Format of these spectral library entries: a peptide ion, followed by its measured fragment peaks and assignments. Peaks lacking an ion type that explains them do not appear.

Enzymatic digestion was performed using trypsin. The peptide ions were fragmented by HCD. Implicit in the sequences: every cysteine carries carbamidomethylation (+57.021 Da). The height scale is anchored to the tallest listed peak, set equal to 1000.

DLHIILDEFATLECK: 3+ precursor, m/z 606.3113
187.145|281 [internal-TL-CO] / 201.123|254 [a2] / 215.140|208 [internal-TL] / 229.121|203 [b2] / 307.144|1000 [y2] / 366.177|904 [b3] / 418.178|451 [y3-H2O] / 436.189|250 [y3] / 479.262|860 [b4] / 549.272|354 [y4]
592.348|749 [b5] / 650.320|975 [y5] / 703.347|258 [y6-H2O] / 705.441|243 [b6] / 721.356|729 [y6] / 820.459|385 [b7] / 949.499|662 [b8]
Estimated confidence: 99%

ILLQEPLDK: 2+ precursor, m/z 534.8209
129.102|607 [y1-H2O] / 130.086|244 [y1-NH3] / 147.113|553 [y1] / 199.181|1000 [a2] / 227.176|496 [b2] / 262.140|150 [y2] / 326.171|139 [internal-PLD] / 472.278|609 [y4] / 583.311|149 [y5-H2O] / 601.318|223 [y5]
712.349|225 [y6-NH3] / 729.382|245 [y6] / 842.464|736 [y7] / 955.547|203 [y8]
Estimated confidence: 99%

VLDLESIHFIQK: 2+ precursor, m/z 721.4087
185.165|1000 [a2] / 213.160|399 [b2] / 310.178|297 [b3-H2O] / 328.188|680 [b3] / 535.324|176 [y4] / 672.386|391 [y5] / 872.505|330 [y7] / 1001.539|304 [y8] / 1054.567|194 [b9] / 1167.625|263 [b10]
1229.655|413 [y10]
Estimated confidence: 99%

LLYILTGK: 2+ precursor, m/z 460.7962
101.109|50 [K immonium] / 129.103|284 [y1-H2O] / 130.087|171 [y1-NH3] / 136.076|477 [Y immonium] / 147.113|250 [y1] / 186.125|66 [y2-H2O] / 187.143|128 [internal-LT-CO] / 197.131|76 [internal-LT-H2O] / 199.181|1000 [a2] / 201.123|68 [y4-NH3++]
204.134|278 [y2] / 215.140|110 [internal-LT] / 227.175|453 [b2] / 249.160|271 [internal-LY-CO] / 277.156|209 [internal-LY] / 305.183|528 [y3] / 390.239|153 [b3] / 418.267|380 [y4] / 491.286|62 [internal-YILT] / 531.351|203 [y5]
694.416|742 [y6]
Estimated confidence: 99%